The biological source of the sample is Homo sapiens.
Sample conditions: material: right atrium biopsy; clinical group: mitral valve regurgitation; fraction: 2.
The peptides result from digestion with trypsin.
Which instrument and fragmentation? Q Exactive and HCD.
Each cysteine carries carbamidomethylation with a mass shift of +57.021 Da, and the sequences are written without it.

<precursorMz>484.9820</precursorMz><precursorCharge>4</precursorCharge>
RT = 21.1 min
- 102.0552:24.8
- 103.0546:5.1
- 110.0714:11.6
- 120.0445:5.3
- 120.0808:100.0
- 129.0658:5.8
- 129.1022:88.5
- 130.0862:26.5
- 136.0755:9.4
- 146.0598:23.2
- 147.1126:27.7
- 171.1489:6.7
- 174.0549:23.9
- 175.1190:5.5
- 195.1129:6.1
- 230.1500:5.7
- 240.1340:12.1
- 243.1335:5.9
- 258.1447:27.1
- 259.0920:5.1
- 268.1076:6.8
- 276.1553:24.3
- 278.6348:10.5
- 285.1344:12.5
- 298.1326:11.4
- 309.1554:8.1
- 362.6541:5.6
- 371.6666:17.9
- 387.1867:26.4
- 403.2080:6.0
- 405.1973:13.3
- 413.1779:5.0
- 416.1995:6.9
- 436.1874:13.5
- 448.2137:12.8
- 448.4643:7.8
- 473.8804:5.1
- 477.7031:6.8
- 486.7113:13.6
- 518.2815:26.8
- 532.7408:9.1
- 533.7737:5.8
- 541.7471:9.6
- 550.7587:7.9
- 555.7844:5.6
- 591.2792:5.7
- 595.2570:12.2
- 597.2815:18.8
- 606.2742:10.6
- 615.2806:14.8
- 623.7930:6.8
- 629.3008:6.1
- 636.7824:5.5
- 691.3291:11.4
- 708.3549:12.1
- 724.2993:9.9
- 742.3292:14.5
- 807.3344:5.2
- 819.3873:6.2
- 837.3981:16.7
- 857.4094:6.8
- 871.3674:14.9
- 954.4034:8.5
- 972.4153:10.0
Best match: FHRDADETKEW(+3.99)IEEK
Reliability: 0.90
Modifications: oxidation to kynurenine on W11
Molecular formula: C84H125N23O30
Calculated monoisotopic mass: 1935.8963 Da
Explained intensity: 74%
Bonds covered: 12 of 14
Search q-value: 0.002
Source protein: Spectrin alpha chain, non-erythrocytic 1 (SPTAN1, Q13813)
Location: 1238-1252
Protein's organism: Homo sapiens
Order not shown by the fragments: R3-D4, A5-D6
Peak annotations: 147.1126 = y1 +K, 276.1553 = y2 +E, 405.1973 = y3 +E, 518.2815 = y4 +I, 708.3549 = y5 +W(+3.99), 837.3981 = y6 +E, 533.7737 = y8 2+ +TK, 691.3291 = y11 2+ +ADE, 597.2815 = y14 3+ +HRD, 448.2137 = y14 4+, 285.1344 = b2 +FH, 278.6348 = b4 2+ +RD, 742.3292 = b6 +AD, 371.6666 = b6 2+, 871.3674 = b7 +E, 436.1874 = b7 2+, 972.4153 = b8 +T, 486.7113 = b8 2+, 550.7587 = b9 2+ +K, 615.2806 = b10 2+ +E, 473.8804 = b11 3+ +W(+3.99), 129.1022 = y1-H2O, 130.0862 = y1-NH3, 258.1447 = y2-H2O, 387.1867 = y3-H2O, 819.3873 = y6-H2O, 954.4034 = b8-H2O, 477.7031 = b8-H2O 2+, 606.2742 = b10-H2O 2+, 230.1500 = int(TK), 243.1335 = int(IE), 259.0920 = int(EE), 102.0552 = immonium E, 110.0714 = immonium H, 120.0808 = immonium F, 448.4643 = y14 4+ isotope